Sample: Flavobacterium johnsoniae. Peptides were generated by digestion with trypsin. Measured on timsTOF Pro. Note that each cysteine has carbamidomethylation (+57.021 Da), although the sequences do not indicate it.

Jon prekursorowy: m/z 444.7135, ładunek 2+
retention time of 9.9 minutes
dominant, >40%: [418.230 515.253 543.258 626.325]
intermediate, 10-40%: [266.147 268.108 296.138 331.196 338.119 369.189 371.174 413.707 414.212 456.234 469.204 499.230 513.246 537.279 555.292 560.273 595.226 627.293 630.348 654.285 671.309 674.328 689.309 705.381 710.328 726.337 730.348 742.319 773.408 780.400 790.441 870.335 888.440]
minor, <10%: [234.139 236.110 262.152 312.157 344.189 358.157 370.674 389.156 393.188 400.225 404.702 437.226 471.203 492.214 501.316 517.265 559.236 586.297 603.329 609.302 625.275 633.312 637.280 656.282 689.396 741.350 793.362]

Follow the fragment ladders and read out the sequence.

At charge 2+, a precursor m/z of 444.7135 gives a neutral mass of 887.412 Da.

y ladder (C-terminus first), start = water + proton (19.018):
y? 331.196: +312.178 = a gap, left open
y? 418.230: +87.034 = S
y? 555.292: +137.062 = H
y? 626.325: +71.033 = A
y? 773.408: +147.083 = F
Mass difference, last y ion to MH+: 115.01 = D

b ladder, starting at 1.007 for a proton, read from the N-terminus:
b? 471.203: +470.196 = a gap, left open
b? 742.319: +271.116 = possibly D + R (order not shown)
Interval from the last b ion to the full peptide (MH+ less H2O): 128.09 = K

b 742.319 plus y 331.196 differs from the neutral mass plus two protons by 184.09 = possibly P + S (order not shown)

These singly charged ions give only part of the sequence: DFAHS(184.09 Da)K.

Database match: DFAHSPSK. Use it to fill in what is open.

- PS: calculated 184.085, observed 184.09
Calculated mass 887.414 Da; observed 887.412 Da.

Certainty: 0.99
Matched peaks:
626.325 y6
418.230 y4
331.196 y3
296.138 int(AHS)
742.319 b7
555.292 y5
773.408 y7
537.279 y5-H2O
400.225 y4-H2O
471.203 b4
393.188 int(AHSP)
637.280 b6-H2O
609.302 y6-NH3